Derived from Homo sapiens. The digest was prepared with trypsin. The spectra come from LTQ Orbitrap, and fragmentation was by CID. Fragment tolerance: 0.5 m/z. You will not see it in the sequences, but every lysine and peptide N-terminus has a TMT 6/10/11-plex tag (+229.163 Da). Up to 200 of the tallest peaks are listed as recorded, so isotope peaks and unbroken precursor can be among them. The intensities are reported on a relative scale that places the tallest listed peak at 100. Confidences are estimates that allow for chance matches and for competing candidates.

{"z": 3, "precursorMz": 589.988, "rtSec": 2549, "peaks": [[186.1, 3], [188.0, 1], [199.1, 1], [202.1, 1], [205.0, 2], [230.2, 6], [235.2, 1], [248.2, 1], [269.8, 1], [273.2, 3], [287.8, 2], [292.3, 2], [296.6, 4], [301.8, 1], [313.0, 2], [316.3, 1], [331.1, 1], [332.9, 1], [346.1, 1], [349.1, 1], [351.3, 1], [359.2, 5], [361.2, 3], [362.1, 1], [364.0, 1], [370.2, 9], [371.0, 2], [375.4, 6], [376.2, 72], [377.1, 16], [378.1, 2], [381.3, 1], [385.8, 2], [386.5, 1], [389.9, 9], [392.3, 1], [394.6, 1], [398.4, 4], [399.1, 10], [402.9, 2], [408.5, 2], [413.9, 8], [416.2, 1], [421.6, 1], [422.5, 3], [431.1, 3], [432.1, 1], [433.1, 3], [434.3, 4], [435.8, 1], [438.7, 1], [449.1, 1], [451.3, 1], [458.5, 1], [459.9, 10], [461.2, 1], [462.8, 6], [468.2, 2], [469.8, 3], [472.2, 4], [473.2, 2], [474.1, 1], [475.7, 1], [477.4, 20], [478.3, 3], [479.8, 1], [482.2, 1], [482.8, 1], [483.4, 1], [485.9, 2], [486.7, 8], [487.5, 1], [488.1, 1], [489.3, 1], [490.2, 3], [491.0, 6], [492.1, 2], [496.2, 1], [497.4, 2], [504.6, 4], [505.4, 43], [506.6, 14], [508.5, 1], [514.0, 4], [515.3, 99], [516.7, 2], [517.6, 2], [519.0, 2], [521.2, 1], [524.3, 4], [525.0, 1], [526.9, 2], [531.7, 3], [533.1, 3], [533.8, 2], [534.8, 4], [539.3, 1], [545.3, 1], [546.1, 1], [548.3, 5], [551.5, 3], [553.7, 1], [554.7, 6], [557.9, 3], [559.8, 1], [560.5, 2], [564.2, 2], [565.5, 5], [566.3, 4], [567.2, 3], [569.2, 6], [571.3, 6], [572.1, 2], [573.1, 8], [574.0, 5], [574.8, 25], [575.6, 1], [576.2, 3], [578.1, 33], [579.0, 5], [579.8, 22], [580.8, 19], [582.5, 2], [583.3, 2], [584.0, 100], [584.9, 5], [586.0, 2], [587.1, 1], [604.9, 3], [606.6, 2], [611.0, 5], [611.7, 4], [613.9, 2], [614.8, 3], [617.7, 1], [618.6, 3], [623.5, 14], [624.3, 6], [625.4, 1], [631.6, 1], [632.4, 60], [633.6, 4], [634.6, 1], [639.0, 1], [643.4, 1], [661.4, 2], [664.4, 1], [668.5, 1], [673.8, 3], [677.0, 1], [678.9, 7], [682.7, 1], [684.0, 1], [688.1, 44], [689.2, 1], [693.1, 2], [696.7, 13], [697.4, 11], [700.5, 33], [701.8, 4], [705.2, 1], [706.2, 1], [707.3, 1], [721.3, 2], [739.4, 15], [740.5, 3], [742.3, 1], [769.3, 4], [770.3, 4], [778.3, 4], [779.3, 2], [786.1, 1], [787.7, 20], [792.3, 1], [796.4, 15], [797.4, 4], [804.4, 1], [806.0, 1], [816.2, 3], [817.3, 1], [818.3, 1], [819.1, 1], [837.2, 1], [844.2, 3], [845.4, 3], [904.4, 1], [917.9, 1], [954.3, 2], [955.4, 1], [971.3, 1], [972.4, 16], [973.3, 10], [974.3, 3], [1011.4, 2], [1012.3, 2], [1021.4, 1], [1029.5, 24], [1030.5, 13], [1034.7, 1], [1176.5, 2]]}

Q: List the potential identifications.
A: ELDLSGQGFSEK - almost certain

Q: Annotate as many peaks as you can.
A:
370.2  y(4)++
376.2  y(1)
377.1  y(1) iso1
472.2  b(2)
486.7  b(7)++
505.4  y(2)
515.3  b(8)++
579.8  b(9)-H2O++
584.0  precursor-H2O+++
623.5  b(10)-H2O++
632.4  b(10)++
688.1  b(11)-H2O++
696.7  b(11)++ or y(11)-H2O++
700.5  b(4)
739.4  y(4)
740.5  y(4) iso1
796.4  y(5)
797.4  y(5) iso1
972.4  b(7)
973.3  b(7) iso1
1029.5  b(8)
1030.5  b(8) iso1
1176.5  b(9)

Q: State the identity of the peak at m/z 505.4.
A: The peak at m/z 505.4 belongs to y(2), i.e. the last 2 residues (EK), charge 1+.

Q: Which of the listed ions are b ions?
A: b2, b4, b7, b8, b9 and b10.

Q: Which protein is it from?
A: F-box/LRR-repeat protein 6 (FBXL6, Q8N531), residues 444 to 455.

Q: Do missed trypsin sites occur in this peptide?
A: No.